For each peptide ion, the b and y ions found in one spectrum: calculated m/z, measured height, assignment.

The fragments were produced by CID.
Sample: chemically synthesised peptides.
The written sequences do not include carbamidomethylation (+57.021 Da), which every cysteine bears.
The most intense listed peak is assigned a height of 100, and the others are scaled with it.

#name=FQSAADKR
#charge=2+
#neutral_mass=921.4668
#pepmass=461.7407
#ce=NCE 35
• (647.347, 100%) (y6)
• (303.214, 92%) (y2)
• (276.134, 38%) (b2)
• (620.267, 32%) (b6)
• (418.241, 15%) (y3)
• (363.166, 10%) (b3)
• (560.315, 10%) (y5)
• (489.278, 9%) (y4)
• (175.119, 7%) (y1)
• (324.177, 6%) (y6(2+))
• (388.206, 4%) (y7(2+))
• (434.203, 3%) (b4)
• (505.241, 3%) (b5)
• (748.362, 3%) (b7)

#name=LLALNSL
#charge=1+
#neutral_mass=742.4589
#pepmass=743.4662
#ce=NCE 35
• (612.372, 100%) (b6)
• (525.340, 77%) (b5)
• (517.298, 68%) (y5)
• (298.213, 55%) (b3)
• (411.297, 50%) (b4)
• (446.261, 34%) (y4)
• (333.177, 21%) (y3)
• (227.175, 12%) (b2)
• (630.382, 9%) (y6)

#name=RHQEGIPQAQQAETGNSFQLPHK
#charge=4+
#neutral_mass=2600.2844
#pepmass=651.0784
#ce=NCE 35
• (627.646, 100%) (y17(3+))
• (721.374, 57%) (b6)
• (940.966, 49%) (y17(2+))
• (637.323, 17%) (b11(2+))
• (787.887, 15%) (b14(2+))
• (622.367, 14%) (y5)
• (361.191, 11%) (b6(2+))
• (828.410, 11%) (y15(2+))
• (573.294, 10%) (b10(2+))
• (608.290, 9%) (b5)
• (629.315, 9%) (y11(2+))
• (509.265, 7%) (b9(2+))
• (664.833, 7%) (y12(2+))
• (792.892, 6%) (y14(2+))
• (304.649, 5%) (b5(2+))
• (473.746, 5%) (b8(2+))
• (381.224, 4%) (y3)
• (672.842, 4%) (b12(2+))
• (728.863, 4%) (y13(2+))
• (564.793, 3%) (y10(2+))
• (595.296, 3%) (y16(3+))
• (769.436, 3%) (y6)
• (294.167, 2%) (b2)
• (494.309, 2%) (y4)
• (514.270, 2%) (y9(2+))
• (528.930, 2%) (y14(3+))
• (551.268, 2%) (b4)
• (552.609, 2%) (y15(3+))
• (611.626, 2%) (b17(3+))
• (703.335, 2%) (b19(3+))
• (737.363, 2%) (b13(2+))
• (770.049, 2%) (y21(3+))
• (819.067, 2%) (b22(3+))
• (856.468, 2%) (y7)
• (892.440, 2%) (y16(2+))
• (1054.499, 2%) (b19(2+))
• (409.717, 1%) (b7(2+))
• (425.218, 1%) (b11(3+))
• (448.897, 1%) (b12(3+))
• (486.244, 1%) (y13(3+))
• (582.615, 1%) (b16(3+))
• (741.030, 1%) (b20(3+))
• (773.381, 1%) (b21(3+))
• (873.419, 1%) (b16(2+))
• (1026.019, 1%) (y19(2+))
• (1027.532, 1%) (y9)

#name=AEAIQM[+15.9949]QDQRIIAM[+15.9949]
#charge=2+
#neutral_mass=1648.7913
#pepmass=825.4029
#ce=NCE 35
• (1413.715, 100%) (b12)
• (742.880, 79%) (b13(2+))
• (707.361, 55%) (b12(2+))
• (650.819, 51%) (b11(2+))
• (1300.631, 36%) (b11)
• (594.277, 30%) (b10(2+))
• (619.360, 16%) (y5)
• (633.302, 16%) (y10(2+))
• (747.418, 13%) (y6)
• (1187.547, 13%) (b10)
• (725.363, 12%) (y12(2+))
• (1137.539, 12%) (y9)
• (350.174, 10%) (y3)
• (903.388, 10%) (b8)
• (237.090, 9%) (y2)
• (1265.598, 9%) (y10)
• (862.445, 8%) (y7)
• (689.844, 7%) (y11(2+))
• (990.504, 7%) (y8)
• (1031.446, 7%) (b9)
• (1484.753, 7%) (b13)
• (788.361, 6%) (b7)
• (463.258, 5%) (y4)
• (660.302, 5%) (b6)
• (385.208, 4%) (b4)
• (272.124, 3%) (b3)
• (513.267, 3%) (b5)
• (569.273, 2%) (y9(2+))
• (789.884, 2%) (y13(2+))